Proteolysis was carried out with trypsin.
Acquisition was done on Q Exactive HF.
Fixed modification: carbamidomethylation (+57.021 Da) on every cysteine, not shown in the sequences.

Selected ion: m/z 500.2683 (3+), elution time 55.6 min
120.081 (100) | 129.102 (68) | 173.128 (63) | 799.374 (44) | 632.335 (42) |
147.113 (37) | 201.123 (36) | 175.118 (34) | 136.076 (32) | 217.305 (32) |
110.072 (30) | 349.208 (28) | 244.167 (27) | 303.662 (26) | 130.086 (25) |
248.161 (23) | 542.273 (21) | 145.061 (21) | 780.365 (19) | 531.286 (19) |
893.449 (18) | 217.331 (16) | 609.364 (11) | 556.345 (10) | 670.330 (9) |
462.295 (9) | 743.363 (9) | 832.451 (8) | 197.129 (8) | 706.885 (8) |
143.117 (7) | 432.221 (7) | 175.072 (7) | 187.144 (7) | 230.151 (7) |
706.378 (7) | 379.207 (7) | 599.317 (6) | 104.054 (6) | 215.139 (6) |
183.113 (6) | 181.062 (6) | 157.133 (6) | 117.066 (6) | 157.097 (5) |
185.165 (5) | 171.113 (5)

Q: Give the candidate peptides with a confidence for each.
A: SGLAREEFFITTK (prob. 99%)

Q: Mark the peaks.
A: 117.066 [a2+], 120.081 [imm(F)], 129.102 [y1-H2O+], 130.086 [y1-NH3+], 145.061 [b2+], 147.113 [y1+], 230.151 [a3+], 248.161 [y2+], 349.208 [y3+], 462.295 [y4+], 609.364 [y5+], 706.378 [y12++], 706.885 [y12++ iso1], 743.363 [b7+]

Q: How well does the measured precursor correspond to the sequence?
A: The calculated value is m/z 500.2682, and the resulting error is +0.2 ppm.

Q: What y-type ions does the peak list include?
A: y1, y2, y3, y4, y5 and y12.

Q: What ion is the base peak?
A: The peak at m/z 120.081 is assigned to imm(F), which represents the immonium ion of phenylalanine.

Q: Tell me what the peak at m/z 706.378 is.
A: The peak at m/z 706.378 is the ion y12++, which here means the last 12 residues (GLAREEFFITTK), charge 2+.